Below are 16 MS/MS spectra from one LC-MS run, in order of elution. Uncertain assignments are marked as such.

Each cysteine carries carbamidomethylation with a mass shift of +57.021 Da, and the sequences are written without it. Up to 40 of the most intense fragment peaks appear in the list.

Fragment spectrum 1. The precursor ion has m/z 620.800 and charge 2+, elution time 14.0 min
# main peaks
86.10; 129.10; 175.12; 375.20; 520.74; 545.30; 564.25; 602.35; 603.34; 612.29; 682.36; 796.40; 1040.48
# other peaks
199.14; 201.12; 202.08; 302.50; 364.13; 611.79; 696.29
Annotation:
545.30  y5+
175.12  y1+
682.36  y6+
86.10  Imm-L/I
564.25  y10++
375.20  y3+
612.29  p-NH3++
796.40  y7+
520.74  y9++
1040.48  y9+
611.79  p-H2O++
696.29  b6+
201.12  b2+
Suggested sequence: LSN[Deamidated]ENHGIAQ[Deamidated]R
Reliability: 95%
Share of listed intensity explained: 81%
Neutral mass: 1239.585 Da
Order taken from the database: N3-E4, G7-I8, A9-Q10

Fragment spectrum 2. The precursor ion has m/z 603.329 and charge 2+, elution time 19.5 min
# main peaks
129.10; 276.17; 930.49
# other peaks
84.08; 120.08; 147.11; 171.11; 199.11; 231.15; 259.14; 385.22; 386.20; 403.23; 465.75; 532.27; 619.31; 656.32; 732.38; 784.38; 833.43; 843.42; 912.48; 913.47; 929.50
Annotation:
129.10  y1-H2O+
930.49  y8+
276.17  b2+
84.08  Imm-K-NH3
833.43  y7+
465.75  y8++
732.38  y6+
619.31  y5+
120.08  Imm-F
912.48  y8-H2O+
913.47  b8-H2O+
171.11  int(PT-CO)
199.11  int(PT)
656.32  int(PTLSQ[Deamidated]Q)
403.23  y3+
386.20  y3-NH3+
259.14  b2-NH3+
532.27  y4+
385.22  y3-H2O+
147.11  y1+
Suggested sequence: FKPTLSQ[Deamidated]QQK
Reliability: 98%
Share of listed intensity explained: 96%
Neutral mass: 1204.643 Da
Order taken from the database: F1-K2

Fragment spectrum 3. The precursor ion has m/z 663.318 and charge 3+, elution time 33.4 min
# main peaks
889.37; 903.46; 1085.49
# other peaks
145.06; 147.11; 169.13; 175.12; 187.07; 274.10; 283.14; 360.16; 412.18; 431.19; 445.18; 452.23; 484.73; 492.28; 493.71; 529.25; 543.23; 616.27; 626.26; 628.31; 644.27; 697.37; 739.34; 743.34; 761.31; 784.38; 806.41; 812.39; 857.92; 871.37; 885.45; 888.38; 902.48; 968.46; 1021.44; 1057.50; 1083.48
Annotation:
903.46  y8+
889.37  b8+
1085.49  b10+
452.23  y8++
1057.50  a10+
806.41  y7+
145.06  b2+
492.28  y4+
274.10  b3+
761.31  b7+
147.11  y1+
445.18  b8++
885.45  y8-H2O+
493.71  b9++
412.18  int(PGQQ[Deamidated])
857.92  y15++
644.27  int(PGQQ[Deamidated]MT)
283.14  int(PGQ)
187.07  int(GQ[Deamidated])
Suggested sequence: SGQ[Deamidated]SEDRQPVPGQQ[Deamidated]MTLK
Reliability: 50%
Also possible: SGQ[Deamidated]SEDRQPVPGQ[Deamidated]QMTLK (45%)
Positional isomers that this scan does not fully resolve.
Neutral mass: 1986.932 Da

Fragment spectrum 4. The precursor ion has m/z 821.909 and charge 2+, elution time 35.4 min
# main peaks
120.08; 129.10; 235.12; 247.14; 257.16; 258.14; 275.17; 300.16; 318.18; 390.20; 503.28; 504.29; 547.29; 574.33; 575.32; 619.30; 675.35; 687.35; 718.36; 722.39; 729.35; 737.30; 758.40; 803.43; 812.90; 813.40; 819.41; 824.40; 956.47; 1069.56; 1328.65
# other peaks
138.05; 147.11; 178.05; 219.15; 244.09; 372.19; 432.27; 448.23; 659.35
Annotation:
956.47  y8+
819.41  y7+
1069.56  y9+
813.40  p-NH3++
718.36  y6+
619.30  y5+
812.90  p-H2O++
687.35  b6+
824.40  b7+
1328.65  y11+
729.35  y12++
659.35  a6+
372.19  b4+
Suggested sequence: GKEGW[Oxidation]IHTVCINGR
Reliability: 85%
Also possible: something else (15%)
Share of listed intensity explained: 28%
Neutral mass: 1641.803 Da
Order taken from the database: G1-K2, C10-R14

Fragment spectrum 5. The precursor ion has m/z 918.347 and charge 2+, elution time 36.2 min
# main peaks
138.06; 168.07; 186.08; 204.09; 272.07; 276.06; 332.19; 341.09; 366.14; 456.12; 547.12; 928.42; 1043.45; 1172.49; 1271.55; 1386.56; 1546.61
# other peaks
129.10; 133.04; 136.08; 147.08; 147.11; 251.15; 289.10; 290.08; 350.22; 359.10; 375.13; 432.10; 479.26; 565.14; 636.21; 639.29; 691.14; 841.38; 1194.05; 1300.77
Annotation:
1172.49  y10+
547.12  b4-H2O+
1043.45  y9+
928.42  y8+
272.07  b2-H2O+
276.06  int(CD)
1271.55  y11+
332.19  y3+
1546.61  y13+
639.29  y5+
290.08  b2+
479.26  y4+
432.10  b3-H2O+
129.10  y1-H2O+
565.14  b4+
147.11  y1+
841.38  y7+
375.13  int(CDV)
133.04  Imm-C(cam)
Suggested sequence: ECCDVEDSTTCFNAK
Reliability: 99%
Share of listed intensity explained: 56%
Neutral mass: 1834.679 Da
Order taken from the database: E1-C2, C3-D4, N13-A14

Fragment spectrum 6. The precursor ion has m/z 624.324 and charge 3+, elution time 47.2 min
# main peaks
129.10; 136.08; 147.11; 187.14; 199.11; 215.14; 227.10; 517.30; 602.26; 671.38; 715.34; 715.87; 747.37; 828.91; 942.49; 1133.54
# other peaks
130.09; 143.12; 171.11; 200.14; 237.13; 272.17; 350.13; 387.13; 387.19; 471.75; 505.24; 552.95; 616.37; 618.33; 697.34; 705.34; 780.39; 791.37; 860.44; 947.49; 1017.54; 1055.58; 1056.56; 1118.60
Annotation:
187.14  a2+
942.49  y8+
129.10  y1-H2O+
828.91  y14++
147.11  y1+
715.34  int(PECSKL)
215.14  b2+
715.87  y12++
199.11  int(PE-CO)
227.10  int(PE)
602.26  int(PECSK)
517.30  y4+
552.95  y14+++
616.37  y5+
1055.58  y9+
387.13  int(PEC)
471.75  y8++
780.39  y13++
130.09  y1-NH3+
387.19  y3-NH3+
Suggested sequence: TLPECSKLPNN[Deamidated]VLQEK
Reliability: 55%
Also possible: TLPECSKLPN[Deamidated]NVLQEK (45%)
Positional isomers that this scan does not fully resolve.
Neutral mass: 1869.950 Da

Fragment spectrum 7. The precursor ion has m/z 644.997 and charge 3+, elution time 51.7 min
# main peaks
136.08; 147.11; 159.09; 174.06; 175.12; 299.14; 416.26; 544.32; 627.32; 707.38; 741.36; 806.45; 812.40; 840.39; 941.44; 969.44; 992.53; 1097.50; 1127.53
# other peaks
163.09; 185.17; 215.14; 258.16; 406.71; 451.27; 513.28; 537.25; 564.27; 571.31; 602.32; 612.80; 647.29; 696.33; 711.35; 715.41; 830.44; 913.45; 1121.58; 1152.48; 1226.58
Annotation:
707.38  y6+
136.08  Imm-Y
941.44  b8+
159.09  Imm-W
806.45  y7+
992.53  y8+
416.26  y4+
175.12  y1+
544.32  y5+
741.36  b6+
812.40  b7+
1127.53  b9+
627.32  b5+
564.27  b9++
1121.58  y9+
913.45  a8+
406.71  b7++
513.28  b4+
Suggested sequence: RNLQ[Deamidated]NNAEWVYQGAIR
Reliability: 50%
Also possible: RN[Deamidated]LQNNAEWVYQGAIR (45%); RNLQN[Deamidated]NAEWVYQGAIR (5%)
Positional isomers that this scan does not fully resolve.
Neutral mass: 1931.969 Da

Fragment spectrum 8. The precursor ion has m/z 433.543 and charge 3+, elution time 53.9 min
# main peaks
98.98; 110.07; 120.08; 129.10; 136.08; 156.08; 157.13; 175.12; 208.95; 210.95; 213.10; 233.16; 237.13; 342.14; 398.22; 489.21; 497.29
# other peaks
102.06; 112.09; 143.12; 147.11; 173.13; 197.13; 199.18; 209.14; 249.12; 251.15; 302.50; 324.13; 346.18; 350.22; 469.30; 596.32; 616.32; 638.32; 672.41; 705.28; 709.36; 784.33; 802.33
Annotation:
120.08  Imm-F
110.07  Imm-H
156.08  y1+
398.22  b3+
213.10  y2+
342.14  y3+
233.16  a2+
497.29  b4+
237.13  int(HV)
489.21  y4+
251.15  int(LH)
324.13  y3-H2O+
350.22  int(LHV)
209.14  int(HV-CO)
102.06  Imm-E
705.28  y6+
709.36  b6+
346.18  b6-H2O++
784.33  y7-H2O+
197.13  int(VP)
249.12  int(TF)
802.33  y7+
Suggested sequence: FLHVPDTFEGH
Reliability: 99%
Share of listed intensity explained: 65%
Neutral mass: 1297.607 Da
Order taken from the database: F1-H3

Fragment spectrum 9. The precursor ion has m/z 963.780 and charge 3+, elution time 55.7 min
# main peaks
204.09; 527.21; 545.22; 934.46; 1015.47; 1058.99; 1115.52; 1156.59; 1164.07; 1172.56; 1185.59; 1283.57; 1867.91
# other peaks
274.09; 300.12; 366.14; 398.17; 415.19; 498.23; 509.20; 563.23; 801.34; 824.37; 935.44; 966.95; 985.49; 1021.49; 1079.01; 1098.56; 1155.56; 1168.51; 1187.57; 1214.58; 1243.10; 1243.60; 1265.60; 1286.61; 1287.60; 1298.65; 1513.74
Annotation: no ion series assigned
Suggested sequence: not identified
Neutral mass: 2888.318 Da

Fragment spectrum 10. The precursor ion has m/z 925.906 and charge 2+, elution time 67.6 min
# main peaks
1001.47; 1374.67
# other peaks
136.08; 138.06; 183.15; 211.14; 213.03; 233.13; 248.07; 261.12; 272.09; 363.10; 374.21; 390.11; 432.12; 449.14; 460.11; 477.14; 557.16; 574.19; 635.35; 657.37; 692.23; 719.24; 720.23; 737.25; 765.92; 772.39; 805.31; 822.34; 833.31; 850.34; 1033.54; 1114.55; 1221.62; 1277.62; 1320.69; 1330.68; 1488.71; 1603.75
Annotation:
1001.47  y9+
1374.67  y12+
1114.55  y10+
635.35  y5+
248.07  b2+
1277.62  y11+
477.14  b4+
261.12  int(PY)
557.16  b5-NH3+
720.23  b6-NH3+
850.34  b7+
363.10  b3+
737.25  b6+
233.13  int(PY-CO)
833.31  b7-NH3+
136.08  Imm-Y
460.11  b4-NH3+
211.14  int(IP)
374.21  int(PYI)
183.15  int(IP-CO)
390.11  int(CDN)
574.19  b5+
1488.71  y13+
822.34  a7+
719.24  b6-H2O+
449.14  a4+
Suggested sequence: SCDNPYIPN[Ammonia-loss]GDYSPLR
Reliability: 35%
Also possible: something else (65%)
Neutral mass: 1849.797 Da

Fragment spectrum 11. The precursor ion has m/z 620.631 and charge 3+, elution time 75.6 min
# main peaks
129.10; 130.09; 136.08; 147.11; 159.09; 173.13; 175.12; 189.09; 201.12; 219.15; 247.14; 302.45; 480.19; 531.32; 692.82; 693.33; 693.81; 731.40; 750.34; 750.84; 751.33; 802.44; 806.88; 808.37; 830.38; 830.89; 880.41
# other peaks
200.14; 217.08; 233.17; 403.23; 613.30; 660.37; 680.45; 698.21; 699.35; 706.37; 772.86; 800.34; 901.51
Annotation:
173.13  a2+
175.12  y1+
731.40  y6+
201.12  b2+
802.44  y7+
531.32  y4+
830.38  y14++
901.51  y8+
660.37  y5+
772.86  y13++
403.23  y3+
Suggested sequence: SLDFTELDVAAEKIDR and a potassium ion in place of a proton (+37.956 Da), position not fixed by the fragments
Reliability: 90%
Neutral mass: 1858.871 Da

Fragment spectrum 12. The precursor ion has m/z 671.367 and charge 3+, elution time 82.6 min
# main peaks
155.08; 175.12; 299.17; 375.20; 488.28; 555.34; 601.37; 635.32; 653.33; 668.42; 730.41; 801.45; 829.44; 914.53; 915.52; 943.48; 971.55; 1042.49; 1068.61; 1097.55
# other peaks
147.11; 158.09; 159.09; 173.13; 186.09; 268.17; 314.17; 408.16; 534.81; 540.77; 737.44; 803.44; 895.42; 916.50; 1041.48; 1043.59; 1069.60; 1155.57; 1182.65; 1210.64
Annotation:
801.45  y7+
943.48  b7+
730.41  y6+
1097.55  b9+
601.37  y5+
488.28  y4+
914.53  y8+
668.42  b5+
971.55  y9+
375.20  y3+
1068.61  y10+
555.34  b4+
175.12  y1+
155.08  int(PG)
158.09  y1-NH3+
540.77  b9-NH3++
534.81  y10++
314.17  int(LAE)
159.09  Imm-W
268.17  int(PGL)
1182.65  a10+
1210.64  b10+
Suggested sequence: RWLVLCN[Deamidated]PGLAEIIAER isolated at M+1
Reliability: 90%
Share of listed intensity explained: 68%
Neutral mass: 2011.079 Da (M+1 peak)
Order taken from the database: R1-V4, C6-N7, A15-E16

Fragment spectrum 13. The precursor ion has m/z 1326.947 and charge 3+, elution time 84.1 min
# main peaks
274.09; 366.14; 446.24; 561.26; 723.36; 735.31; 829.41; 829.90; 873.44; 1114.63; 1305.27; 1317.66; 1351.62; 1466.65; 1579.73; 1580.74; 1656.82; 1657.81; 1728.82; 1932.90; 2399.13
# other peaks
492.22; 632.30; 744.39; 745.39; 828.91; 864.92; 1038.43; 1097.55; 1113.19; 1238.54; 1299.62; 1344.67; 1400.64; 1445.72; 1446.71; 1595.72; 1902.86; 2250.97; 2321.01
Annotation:
1657.81  y15+
446.24  y4+
829.41  y15++
1466.65  b13+
1728.82  y16+
1114.63  y10+
561.26  y5+
1580.74  b14+ isotope
873.44  y8+
1579.73  b14+
1932.90  y18+
735.31  b6+
1351.62  b12+
2399.13  y22+
723.36  y13++
1238.54  b11+
492.22  b4+
2321.01  b21+
632.30  y6+
745.39  y7+
864.92  y16++
1038.43  b9+
1445.72  y13+
1344.67  y12+
Suggested sequence: YRGDQDATMSILDISM[Oxidation]MTGFAPDTDDLKQLAN[Deamidated]GVDR isolated at M+1
Reliability: 90%
Share of listed intensity explained: 66%
Neutral mass: 3977.819 Da (M+1 peak)
Order taken from the database: Y1-D4, Q5-D6, A7-M9, S10-I11, S15-T18, G19-F20, P22-D23, L27-K28, G33-R36

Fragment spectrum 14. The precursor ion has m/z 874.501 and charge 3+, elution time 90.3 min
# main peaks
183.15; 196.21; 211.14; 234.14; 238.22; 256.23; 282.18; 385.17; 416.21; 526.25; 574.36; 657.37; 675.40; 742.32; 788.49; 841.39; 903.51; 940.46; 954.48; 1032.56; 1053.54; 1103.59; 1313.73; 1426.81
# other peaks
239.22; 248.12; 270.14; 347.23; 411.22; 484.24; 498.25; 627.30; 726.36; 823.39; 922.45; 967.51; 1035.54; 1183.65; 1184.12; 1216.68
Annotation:
526.25  y4+
967.51  y8+
Suggested sequence: ANRPFLVFIREVPLNTIIFM[Oxidation]GR isolated at M+2
Reliability: 50%
Also possible: something else (50%)
Neutral mass: 2620.481 Da (M+2 peak)

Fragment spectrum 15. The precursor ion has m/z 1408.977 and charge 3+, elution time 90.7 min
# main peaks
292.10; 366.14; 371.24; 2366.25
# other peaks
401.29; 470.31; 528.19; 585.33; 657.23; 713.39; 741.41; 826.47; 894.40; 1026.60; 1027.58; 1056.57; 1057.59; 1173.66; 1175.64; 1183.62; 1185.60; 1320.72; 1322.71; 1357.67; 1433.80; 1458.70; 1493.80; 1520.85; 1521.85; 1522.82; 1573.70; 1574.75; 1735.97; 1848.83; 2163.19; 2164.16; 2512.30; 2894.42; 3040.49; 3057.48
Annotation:
1056.57  y8+
1185.60  y9+
1848.83  y15+
401.29  y3+
1357.67  y11+
1458.70  y12+
Suggested sequence: TN[Deamidated]PTGTQELLDIANYLMEQIQDDCTGDEDYTYLILR isolated at M+2
Reliability: 20%
Also possible: TNPTGTQELLDIAN[Deamidated]YLMEQIQDDCTGDEDYTYLILR isolated at M+2 (20%); TNPTGTQELLDIANYLMEQIQDDCTGDEDYTYLILR isolated at M+3 (5%); TNPTGTQ[Deamidated]ELLDIANYLMEQIQDDCTGDEDYTYLILR isolated at M+2 (5%); something else (50%)
Deamidation and a 13C precursor both add about 1 Da.
Neutral mass: 4223.909 Da (M+2 peak)

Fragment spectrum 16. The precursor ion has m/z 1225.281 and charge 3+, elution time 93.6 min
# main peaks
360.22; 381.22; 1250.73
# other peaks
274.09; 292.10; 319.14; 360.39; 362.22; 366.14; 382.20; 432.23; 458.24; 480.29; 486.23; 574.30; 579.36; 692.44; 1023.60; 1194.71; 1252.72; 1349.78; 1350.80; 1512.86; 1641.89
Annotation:
381.22  y3+
1250.73  y12+
319.14  b3+
1512.86  y14+
1023.60  y9+
1641.89  y15+
486.23  b5-NH3+
480.29  y4+
692.44  y6+
1349.78  y13+
432.23  b4+
574.30  b6+
579.36  y5+
Suggested sequence: GNFLAAN[Deamidated]DQELDCDILQLEYVGGISMLIVVPHK isolated at M+1
Reliability: 65%
Also possible: GNFLAANDQ[Deamidated]ELDCDILQLEYVGGISMLIVVPHK isolated at M+1 (20%); something else (15%)
Neutral mass: 3672.821 Da (M+1 peak)

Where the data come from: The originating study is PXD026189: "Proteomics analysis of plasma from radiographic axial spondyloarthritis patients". Sample origin: Homo sapiens. Plasma depleted of six abundant proteins (Hu6 affinity cartridge), short SDS-PAGE migration, single band excised, trypsin digestion, label-free LC-MS/MS on Q Exactive HF. Sample conditions: material: depleted plasma; treatment: adalimumab; clinical group: axial spondyloarthritis, responder. The proteins were cleaved with trypsin. Measured on Q Exactive HF.